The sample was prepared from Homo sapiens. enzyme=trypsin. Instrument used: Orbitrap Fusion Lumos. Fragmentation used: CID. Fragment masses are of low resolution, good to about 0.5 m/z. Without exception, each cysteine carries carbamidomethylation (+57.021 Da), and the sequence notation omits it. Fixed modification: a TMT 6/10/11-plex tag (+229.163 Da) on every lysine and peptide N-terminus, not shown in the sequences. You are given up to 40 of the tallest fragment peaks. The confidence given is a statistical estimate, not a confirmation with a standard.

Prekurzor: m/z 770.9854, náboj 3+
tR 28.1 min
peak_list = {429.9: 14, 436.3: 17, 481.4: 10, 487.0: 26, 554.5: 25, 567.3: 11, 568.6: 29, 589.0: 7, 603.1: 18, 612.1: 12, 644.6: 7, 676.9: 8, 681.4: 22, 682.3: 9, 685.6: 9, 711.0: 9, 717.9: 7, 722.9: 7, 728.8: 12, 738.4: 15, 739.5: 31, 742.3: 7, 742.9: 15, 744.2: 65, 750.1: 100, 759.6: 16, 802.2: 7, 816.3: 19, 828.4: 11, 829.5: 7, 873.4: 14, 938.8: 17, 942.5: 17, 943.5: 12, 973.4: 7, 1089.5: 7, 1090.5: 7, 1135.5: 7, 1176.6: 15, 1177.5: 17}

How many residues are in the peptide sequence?
Peptide length = 19 residues.

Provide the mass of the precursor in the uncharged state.
2309.934 Da; that is (m/z − 1.00728) times 3.

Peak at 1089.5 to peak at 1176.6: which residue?
The gap is 87.1, which matches serine (S), residue mass 87.0.

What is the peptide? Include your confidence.
GGHM(ox)DDGGYSM(ox)NFNMSSSR [0.99]

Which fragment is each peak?
* 429.9 = b6(2+)
* 436.3 = y4
* 481.4 = b3
* 487.0 = b8(2+)
* 567.3 = y5
* 568.6 = b9(2+)
* 589.0 = y10(2+)
* 612.1 = b10(2+)
* 681.4 = y6
* 682.3 = y6 iso1
* 685.6 = b11(2+)
* 742.3 = b12(2+)
* 816.3 = b13(2+)
* 828.4 = y7
* 829.5 = y7 iso1
* 938.8 = b15(2+)
* 942.5 = y8
* 943.5 = y8 iso1
* 1089.5 = y9
* 1135.5 = b9
* 1176.6 = y10

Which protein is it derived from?
RNA-binding motif protein, X chromosome (RBMX, P38159), residues 126 to 144; it is shared, with other genes numbering 1.

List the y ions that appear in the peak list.
y4, y5, y6, y7, y8, y9 and y10.